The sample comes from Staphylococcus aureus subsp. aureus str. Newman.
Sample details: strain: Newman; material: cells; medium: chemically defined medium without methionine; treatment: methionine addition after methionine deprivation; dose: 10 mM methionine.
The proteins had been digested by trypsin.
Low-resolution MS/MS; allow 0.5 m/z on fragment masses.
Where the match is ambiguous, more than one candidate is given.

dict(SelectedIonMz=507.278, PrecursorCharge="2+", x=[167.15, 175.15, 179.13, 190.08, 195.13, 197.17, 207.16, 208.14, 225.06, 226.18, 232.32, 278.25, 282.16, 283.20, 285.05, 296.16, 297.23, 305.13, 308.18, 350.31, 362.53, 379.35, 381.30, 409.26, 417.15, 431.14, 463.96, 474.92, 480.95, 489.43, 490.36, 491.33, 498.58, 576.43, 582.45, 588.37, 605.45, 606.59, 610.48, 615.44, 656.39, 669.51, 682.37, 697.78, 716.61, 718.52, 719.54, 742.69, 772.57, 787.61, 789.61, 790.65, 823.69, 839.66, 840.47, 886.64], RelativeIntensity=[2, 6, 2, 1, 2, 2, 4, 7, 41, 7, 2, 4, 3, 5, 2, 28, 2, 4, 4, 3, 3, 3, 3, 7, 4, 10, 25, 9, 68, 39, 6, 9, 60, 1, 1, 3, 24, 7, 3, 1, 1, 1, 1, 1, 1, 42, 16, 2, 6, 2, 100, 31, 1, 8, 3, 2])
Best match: SHALNSTKR
Conf.: 0.99
Mods: none; Formula: C41H72N16O14; Calculated mass: 1012.5414 Da; Cleavages seen: 7 of 8; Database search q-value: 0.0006; Protein's organism: Staphylococcus aureus
Annotated peaks:
- 175.15: y1
- 207.16: b2-18
- 225.06: b2
- 278.25: b3-18
- 296.16: b3
- 381.30: a4
- 409.26: b4
- 463.96: y8(2+)
- 491.33: y4
- 498.58: p-18(2+)
- 588.37: y5-17
- 605.45: y5
- 606.59: y5 13C
- 610.48: b6
- 718.52: y6
- 719.54: y6 13C
- 772.57: y7-17
- 789.61: y7
- 790.65: y7 13C
- 839.66: b8
- 840.47: b8 13C